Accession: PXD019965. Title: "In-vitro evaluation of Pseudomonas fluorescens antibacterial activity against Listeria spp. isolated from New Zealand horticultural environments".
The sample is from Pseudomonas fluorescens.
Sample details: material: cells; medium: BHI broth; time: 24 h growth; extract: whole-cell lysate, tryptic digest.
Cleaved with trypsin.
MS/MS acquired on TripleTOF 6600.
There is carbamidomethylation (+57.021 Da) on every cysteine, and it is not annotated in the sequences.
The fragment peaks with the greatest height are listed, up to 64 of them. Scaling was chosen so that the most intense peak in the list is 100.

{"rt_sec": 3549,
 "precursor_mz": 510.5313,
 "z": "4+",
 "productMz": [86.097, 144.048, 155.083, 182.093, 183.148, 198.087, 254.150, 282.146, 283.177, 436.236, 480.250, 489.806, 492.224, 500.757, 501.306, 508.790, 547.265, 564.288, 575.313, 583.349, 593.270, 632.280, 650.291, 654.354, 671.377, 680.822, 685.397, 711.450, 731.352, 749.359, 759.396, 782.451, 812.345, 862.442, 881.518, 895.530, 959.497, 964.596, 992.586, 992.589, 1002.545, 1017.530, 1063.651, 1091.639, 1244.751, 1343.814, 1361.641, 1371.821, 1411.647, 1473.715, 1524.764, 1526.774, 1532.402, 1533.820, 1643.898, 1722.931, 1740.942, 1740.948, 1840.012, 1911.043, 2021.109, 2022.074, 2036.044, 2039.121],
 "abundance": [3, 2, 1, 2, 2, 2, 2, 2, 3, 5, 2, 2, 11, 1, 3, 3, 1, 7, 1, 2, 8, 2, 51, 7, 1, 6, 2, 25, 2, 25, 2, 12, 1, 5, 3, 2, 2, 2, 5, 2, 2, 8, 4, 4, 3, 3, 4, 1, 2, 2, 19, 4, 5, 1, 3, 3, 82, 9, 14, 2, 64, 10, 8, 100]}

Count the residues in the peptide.
It contains 19 residues.

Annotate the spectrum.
{"y4": 492.224, "y5": 593.270, "y6": 650.291, "y7": 749.359, "y8": 862.442, "y9": 959.497, "y9^2": 480.250, "y15": 1643.898, "y16": 1740.942, "y17": 1840.012, "y18": 1911.043, "y6-18": 632.280, "y7-18": 731.352, "y16-18": 1722.931, "b2-18": 182.093, "b3-17": 282.146, "b13-18": 1371.821, "int(PTLRAD)": 654.354, "imm. L/I": 86.097}

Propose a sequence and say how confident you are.
QAVPTLRADKPLVGTGMER
How sure: secure

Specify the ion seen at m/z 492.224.
Ion: y4. m/z: 492.224. Corresponds to the last 4 residues (GMER), charge 1+.